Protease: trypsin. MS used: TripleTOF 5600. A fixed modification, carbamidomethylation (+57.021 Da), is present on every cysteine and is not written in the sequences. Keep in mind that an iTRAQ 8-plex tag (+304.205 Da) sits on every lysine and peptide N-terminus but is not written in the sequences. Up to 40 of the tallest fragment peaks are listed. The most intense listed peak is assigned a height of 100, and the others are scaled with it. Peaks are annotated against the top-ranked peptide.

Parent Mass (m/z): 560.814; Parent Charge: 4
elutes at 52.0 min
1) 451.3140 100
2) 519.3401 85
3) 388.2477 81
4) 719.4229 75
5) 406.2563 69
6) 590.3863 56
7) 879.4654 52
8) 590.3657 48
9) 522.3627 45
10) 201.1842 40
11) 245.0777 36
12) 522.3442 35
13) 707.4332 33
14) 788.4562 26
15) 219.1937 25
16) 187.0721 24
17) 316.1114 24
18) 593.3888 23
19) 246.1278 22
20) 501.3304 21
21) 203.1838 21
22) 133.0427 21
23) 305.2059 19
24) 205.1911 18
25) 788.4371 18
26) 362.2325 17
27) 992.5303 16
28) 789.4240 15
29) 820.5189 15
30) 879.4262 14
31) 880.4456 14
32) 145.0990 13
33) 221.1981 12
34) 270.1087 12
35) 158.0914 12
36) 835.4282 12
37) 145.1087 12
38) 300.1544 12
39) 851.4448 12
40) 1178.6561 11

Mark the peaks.
451.31,y1 +K
522.36,y2 +A
593.39,y3 +A
707.43,y4 +N
820.52,y5 +I
406.26,b1 +T
519.34,b2 +I
590.39,b3 +A
719.42,b4 +E
879.47,b5 +C
992.53,b6 +L
501.33,b2-H2O
187.07,internal-AD
245.08,internal-DE
300.15,internal-LAD
316.11,internal-ADE
133.04,immonium C(cam)

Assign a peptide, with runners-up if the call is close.
TIAECLADELINAAK
Probability correct: 99%

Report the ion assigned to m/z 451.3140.
At m/z 451.3140: y1, corresponding to the last residue (K), charge 1+.

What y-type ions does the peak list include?
y1, y2, y3, y4 and y5.